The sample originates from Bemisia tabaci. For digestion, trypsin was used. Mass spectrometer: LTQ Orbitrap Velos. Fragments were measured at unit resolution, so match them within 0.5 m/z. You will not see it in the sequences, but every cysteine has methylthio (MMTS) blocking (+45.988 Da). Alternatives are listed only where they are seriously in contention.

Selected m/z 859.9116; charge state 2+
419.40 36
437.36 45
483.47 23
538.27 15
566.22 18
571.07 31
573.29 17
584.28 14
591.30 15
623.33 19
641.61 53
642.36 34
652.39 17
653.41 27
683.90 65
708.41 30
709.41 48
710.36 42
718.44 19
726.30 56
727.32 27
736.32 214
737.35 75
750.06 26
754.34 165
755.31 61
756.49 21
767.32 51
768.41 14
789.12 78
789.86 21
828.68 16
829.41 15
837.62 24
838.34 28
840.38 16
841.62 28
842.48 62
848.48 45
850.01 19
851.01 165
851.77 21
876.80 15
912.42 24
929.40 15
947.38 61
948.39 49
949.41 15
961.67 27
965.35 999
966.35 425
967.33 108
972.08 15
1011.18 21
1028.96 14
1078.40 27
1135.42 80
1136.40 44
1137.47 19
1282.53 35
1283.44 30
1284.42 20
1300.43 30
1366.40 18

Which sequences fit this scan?
* YGTDFGIPTGGPHGSQK - 99%

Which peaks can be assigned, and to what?
419.40 is y4, 483.47 is y10 2+, 653.41 is y6, 726.30 is a7, 736.32 is b7-H2O, 737.35 is b7-H2O 13C, 754.34 is b7, 755.31 is b7 13C, 767.32 is y8, 768.41 is y8 13C, 851.01 is parent-H2O 2+, 947.38 is y10-H2O, 965.35 is y10, 966.35 is y10 13C, 1078.40 is y11, 1135.42 is y12, 1136.40 is y12 13C, 1300.43 is b13

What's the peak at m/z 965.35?
m/z 965.35 represents y10, namely the last 10 residues (PTGGPHGSQK), charge 1+.

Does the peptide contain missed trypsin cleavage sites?
No missed sites.

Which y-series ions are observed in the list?
y4, y6, y8, y10, y11 and y12.